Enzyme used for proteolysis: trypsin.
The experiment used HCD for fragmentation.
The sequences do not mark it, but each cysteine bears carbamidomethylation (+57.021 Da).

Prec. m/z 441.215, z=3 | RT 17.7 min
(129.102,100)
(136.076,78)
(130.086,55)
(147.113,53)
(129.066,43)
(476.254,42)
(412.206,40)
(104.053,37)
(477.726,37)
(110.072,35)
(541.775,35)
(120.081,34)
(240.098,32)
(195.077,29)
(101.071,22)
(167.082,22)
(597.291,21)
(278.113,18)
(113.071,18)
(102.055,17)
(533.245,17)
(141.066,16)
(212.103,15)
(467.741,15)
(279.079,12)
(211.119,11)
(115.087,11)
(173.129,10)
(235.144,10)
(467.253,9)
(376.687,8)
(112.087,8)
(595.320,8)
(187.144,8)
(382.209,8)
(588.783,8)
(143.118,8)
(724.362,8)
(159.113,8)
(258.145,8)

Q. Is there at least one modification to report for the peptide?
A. Yes, the peptide carries cyclisation to pyroglutamate on the N-terminus.

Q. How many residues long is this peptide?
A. The peptide has 10 residues.

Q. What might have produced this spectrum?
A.
1. (pyro)-QQMAREYREK (99%)

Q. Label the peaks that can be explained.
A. imm(Q) = 101.071; imm(E) = 102.055; imm(M) = 104.053; imm(R-NH3) = 112.087; y(1)-H2O = 129.102; y(1)-NH3 = 130.086; imm(Y) = 136.076; y(1) = 147.113; a(2) = 212.103; b(2) = 240.098; y(2)-H2O = 258.145; y(7)-H2O++ = 467.253; y(7)-NH3++ = 467.741; y(7)++ = 476.254; y(8)++ = 541.775; y(4) = 595.320; y(9)-NH3++ = 597.291; y(5) = 724.362

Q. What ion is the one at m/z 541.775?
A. The peak at m/z 541.775 is y(8)++: the last 8 residues (MAREYREK), charge 2+.

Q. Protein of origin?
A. 14-3-3 protein zeta/delta (Ywhaz, P63101), residues 76 to 85; number of other genes with the same peptide: 1.

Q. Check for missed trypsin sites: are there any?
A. 2 altogether: after R5 and R8.